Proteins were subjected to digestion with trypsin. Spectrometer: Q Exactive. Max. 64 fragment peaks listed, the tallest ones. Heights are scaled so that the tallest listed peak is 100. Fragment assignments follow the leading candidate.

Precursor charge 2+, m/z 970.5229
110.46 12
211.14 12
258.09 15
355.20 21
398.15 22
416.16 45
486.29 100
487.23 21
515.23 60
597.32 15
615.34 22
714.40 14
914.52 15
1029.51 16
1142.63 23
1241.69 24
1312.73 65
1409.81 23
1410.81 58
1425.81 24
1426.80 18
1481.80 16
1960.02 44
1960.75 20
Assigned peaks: no assignments
Putative IDs: no confident match
Neutral mass: 1939.031 Da